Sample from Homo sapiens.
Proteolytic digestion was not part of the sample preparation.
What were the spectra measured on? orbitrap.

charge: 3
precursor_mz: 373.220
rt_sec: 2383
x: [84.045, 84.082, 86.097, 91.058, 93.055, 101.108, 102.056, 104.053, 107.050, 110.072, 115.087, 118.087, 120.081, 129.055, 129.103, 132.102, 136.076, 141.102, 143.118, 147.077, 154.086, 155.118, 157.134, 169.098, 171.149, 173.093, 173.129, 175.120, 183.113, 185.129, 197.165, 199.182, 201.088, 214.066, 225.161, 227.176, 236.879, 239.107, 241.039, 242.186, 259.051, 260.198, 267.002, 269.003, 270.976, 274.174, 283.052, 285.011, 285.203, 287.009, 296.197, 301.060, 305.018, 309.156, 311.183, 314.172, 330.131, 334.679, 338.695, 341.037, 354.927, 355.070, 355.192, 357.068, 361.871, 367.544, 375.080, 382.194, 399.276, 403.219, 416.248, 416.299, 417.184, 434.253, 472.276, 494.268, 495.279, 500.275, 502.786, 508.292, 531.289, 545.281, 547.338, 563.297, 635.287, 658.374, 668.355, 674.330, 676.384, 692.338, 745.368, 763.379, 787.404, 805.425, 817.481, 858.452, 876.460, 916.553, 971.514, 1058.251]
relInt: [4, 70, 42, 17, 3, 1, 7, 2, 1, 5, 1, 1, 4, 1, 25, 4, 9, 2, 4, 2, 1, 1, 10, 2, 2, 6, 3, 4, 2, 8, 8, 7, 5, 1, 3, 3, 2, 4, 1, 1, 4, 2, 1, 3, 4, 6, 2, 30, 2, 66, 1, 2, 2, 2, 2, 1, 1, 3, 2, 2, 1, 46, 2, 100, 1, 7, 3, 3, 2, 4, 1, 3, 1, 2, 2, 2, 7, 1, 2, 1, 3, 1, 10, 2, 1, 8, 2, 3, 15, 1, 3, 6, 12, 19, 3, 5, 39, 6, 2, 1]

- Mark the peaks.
  132.102: y1+ +L, 260.198: y2+ +K, 416.299: y3+ +R, 547.338: y4+ +M, 274.174: y4++, 676.384: y5+ +E, 338.695: y5++, 805.425: y6+ +E, 403.219: y6++, 876.460: y7+ +A, 495.279: y8++ +L, 242.186: b2+ +KL, 858.452: b7+, 399.276: y3-NH3+, 658.374: y5-H2O+, 225.161: b2-NH3+, 296.197: b3-NH3+, 101.108: a1+, 367.544: parent-NH3+++, 314.172: internal LAE, 330.131: internal AEE, 416.248: internal MRK, 84.045: imm(E-H2O), 84.082: imm(K-NH3), 86.097: imm(L/I), 102.056: imm(E), 104.053: imm(M)

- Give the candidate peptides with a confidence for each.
  KLAEEMRKL 0.99

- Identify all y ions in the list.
  y1, y2, y3, y4, y5, y6, y7 and y8.

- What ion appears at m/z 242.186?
  Assignment for m/z 242.186: b2+, i.e. the first 2 residues (KL), charge 1+.

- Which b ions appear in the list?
  b2 and b7.